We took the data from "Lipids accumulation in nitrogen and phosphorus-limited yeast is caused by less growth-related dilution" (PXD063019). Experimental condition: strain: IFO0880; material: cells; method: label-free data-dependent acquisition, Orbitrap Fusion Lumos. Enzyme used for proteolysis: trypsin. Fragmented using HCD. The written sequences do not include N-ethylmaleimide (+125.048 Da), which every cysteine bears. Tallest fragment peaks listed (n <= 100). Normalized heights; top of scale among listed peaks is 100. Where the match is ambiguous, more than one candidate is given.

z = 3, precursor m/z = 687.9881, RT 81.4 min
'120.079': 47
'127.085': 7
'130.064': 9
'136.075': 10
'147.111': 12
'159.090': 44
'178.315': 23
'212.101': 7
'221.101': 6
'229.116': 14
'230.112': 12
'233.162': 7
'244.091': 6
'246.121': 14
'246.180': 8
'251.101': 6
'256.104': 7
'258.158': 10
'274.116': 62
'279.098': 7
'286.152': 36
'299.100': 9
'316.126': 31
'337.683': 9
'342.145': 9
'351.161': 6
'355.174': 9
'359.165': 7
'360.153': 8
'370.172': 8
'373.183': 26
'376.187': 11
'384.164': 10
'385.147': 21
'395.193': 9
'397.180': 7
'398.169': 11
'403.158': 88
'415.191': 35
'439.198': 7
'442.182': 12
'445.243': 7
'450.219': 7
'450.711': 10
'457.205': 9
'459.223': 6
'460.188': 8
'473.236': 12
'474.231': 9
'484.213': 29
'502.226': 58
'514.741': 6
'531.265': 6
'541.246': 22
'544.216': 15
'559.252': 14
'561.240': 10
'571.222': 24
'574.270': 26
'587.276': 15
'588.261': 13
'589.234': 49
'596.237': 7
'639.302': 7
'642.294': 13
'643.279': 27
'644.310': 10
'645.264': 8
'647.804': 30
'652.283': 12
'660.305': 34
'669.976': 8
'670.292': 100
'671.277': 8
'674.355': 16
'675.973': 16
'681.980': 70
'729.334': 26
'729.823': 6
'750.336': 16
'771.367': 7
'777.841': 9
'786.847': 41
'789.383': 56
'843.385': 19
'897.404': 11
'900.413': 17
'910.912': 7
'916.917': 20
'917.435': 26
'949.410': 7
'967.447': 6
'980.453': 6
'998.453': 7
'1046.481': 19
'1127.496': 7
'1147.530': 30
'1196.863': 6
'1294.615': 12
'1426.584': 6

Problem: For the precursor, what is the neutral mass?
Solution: 2060.942 Da; that is (m/z − 1.00728) times 3.

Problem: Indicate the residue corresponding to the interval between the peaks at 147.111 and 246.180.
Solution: Gap 99.069: valine (V), residue mass 99.068.

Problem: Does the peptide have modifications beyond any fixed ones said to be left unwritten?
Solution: The answer is yes: deamidation on N11.

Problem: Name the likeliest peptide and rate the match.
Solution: QTFLDYFTEQN[+0.9840]GHSFVK
Certainty: 0.99

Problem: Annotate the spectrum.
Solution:
Imm-F	120.079
Imm-Y	136.075
y1	147.111
b2-H2O	212.101
b2	230.112
y2	246.180
y6 2+	337.683
b3-H2O	359.165
b3-NH3	360.153
int FLD	376.187
y7 2+	395.193
y8-H2O 2+	450.219
y8-NH3 2+	450.711
y8 2+	459.223
b4-NH3	473.236
y9-H2O 2+	514.741
y10 2+	574.270
b5-H2O	587.276
b5-NH3	588.261
y11 2+	647.804
y6	674.355
prec-H2O 3+	681.980
y12 2+	729.334
b6-H2O	750.336
y7-H2O	771.367
y13-H2O 2+	777.841
y13 2+	786.847
y7	789.383
y14 2+	843.385
b7-H2O	897.404
y8-NH3	900.413
y15 2+	916.917
y8	917.435
b16-H2O 2+	949.410
y16 2+	967.447
b8-H2O	998.453
y9	1046.481
b9-H2O	1127.496
y10	1147.530
y11	1294.615

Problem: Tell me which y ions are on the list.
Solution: y1, y2, y6, y7, y8, y9, y10, y11, y12, y13, y14, y15 and y16.